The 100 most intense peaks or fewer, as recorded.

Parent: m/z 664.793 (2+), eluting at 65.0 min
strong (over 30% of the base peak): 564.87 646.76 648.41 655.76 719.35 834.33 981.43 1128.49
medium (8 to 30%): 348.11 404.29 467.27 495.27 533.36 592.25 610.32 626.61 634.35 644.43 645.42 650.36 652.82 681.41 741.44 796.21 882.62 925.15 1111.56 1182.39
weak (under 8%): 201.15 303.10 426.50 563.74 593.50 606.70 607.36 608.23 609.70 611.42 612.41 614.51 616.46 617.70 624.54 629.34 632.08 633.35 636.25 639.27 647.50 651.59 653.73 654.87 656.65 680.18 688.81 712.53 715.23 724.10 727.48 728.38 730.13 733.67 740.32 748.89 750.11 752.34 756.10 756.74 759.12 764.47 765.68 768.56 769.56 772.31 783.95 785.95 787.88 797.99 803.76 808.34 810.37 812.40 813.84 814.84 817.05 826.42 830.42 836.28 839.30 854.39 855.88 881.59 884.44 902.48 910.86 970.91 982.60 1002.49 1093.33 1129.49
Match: AEFFDADEWAK
Certainty: firm
PTMs: none
Monoisotopic mass: 1327.5721 Da
Intensity explained: 58%
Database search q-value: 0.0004
Observed mass: 1327.571 Da
Residues whose order the peaks leave open: A1-E2, W9-A10
Fragment matches: 348.11 -> b3; 404.29 -> y3; 467.27 -> a4; 495.27 -> b4; 533.36 -> y4; 564.87 -> y9++; 592.25 -> b5-H2O; 610.32 -> b5; 611.42 -> b5 isotope; 648.41 -> y5; 655.76 -> parent-H2O++; 681.41 -> b6; 719.35 -> y6; 796.21 -> b7; 834.33 -> y7; 925.15 -> b8; 981.43 -> y8; 982.60 -> y8 isotope; 1093.33 -> b9-H2O; 1111.56 -> b9 or y9-NH3; 1128.49 -> y9; 1129.49 -> y9 isotope; 1182.39 -> b10

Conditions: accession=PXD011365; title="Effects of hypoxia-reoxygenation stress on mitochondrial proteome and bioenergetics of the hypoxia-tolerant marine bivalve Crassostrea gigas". The specimen is from Magallana gigas. Conditions of this sample: material: gill mitochondria. The proteins underwent trypsin digestion. Spectra were acquired by CID fragmentation. The fragment scans are low resolution (about ±0.5 m/z).